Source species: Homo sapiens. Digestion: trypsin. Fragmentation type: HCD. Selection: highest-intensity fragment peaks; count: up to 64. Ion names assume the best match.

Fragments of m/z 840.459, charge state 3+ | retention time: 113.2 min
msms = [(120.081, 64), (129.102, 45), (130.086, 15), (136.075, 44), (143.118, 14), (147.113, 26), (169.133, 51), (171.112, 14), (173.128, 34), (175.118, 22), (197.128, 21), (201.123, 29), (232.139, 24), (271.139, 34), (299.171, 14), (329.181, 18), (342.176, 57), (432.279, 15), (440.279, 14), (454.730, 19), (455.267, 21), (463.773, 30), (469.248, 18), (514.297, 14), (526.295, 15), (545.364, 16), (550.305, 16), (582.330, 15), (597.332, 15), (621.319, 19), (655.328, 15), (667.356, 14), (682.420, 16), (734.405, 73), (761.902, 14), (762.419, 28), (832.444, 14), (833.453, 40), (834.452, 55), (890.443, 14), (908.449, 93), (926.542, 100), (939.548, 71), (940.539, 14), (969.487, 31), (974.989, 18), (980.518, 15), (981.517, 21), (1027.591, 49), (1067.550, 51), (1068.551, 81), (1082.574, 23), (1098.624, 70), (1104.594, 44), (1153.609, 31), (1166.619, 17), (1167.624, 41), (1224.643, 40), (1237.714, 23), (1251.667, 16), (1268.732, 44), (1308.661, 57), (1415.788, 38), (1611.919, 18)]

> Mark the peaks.
147.113,y1
432.279,y4
545.364,y5
682.420,y6
926.542,y8
463.773,y8^2
1027.591,y9
514.297,y9^2
1098.624,y10
1268.732,y12
1415.788,y13
1611.919,y15
908.449,b7
454.730,b7^2
1308.661,b11
129.102,y1-H2O
130.086,y1-NH3
455.267,y8-NH3^2
890.443,b7-H2O
834.452,precursor-H2O^3
143.118,int(GI-CO)
169.133,int(PV-CO)
171.112,int(GI)
173.128,int(TV-CO)
197.128,int(PV)
201.123,int(TV)
667.356,int(PFHIAT)
120.081,imm F
136.075,imm Y

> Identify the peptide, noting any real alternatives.
[Carbamyl]-KYETVIMPVFGIATPFHIATIK (confidence 0.99)

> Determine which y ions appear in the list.
y1, y4, y5, y6, y8, y9, y10, y12, y13 and y15.

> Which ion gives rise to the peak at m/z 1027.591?
You are looking at y9 at m/z 1027.591, which corresponds to the last 9 residues (TPFHIATIK), charge 1+.